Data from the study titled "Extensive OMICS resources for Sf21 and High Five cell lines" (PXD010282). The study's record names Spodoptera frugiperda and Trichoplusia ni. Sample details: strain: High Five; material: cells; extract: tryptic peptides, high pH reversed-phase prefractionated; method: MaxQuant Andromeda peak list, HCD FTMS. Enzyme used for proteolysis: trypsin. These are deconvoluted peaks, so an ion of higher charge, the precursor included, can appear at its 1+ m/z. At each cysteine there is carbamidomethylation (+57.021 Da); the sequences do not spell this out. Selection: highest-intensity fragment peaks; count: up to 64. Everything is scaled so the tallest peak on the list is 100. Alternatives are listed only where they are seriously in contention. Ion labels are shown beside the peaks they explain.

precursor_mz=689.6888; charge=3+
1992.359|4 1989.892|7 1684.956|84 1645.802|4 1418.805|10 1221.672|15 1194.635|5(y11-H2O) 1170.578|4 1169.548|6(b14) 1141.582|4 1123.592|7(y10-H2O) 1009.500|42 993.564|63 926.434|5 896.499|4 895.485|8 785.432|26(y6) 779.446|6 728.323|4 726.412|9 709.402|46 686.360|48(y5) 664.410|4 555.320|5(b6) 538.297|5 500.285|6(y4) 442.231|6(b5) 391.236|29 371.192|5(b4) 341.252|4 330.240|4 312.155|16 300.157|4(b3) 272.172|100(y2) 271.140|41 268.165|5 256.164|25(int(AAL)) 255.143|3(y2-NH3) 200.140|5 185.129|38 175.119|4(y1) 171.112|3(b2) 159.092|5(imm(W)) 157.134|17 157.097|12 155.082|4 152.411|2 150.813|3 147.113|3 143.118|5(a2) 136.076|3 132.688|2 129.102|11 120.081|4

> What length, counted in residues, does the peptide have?
Residues: 21.

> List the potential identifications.
1. AVEAALGGGEAGGELVWLDPR - 0.99

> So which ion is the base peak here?
Peak at m/z 272.172, assigned y2: the last 2 residues (PR), charge 1+.

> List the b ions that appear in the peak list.
b2, b3, b4, b5, b6 and b14.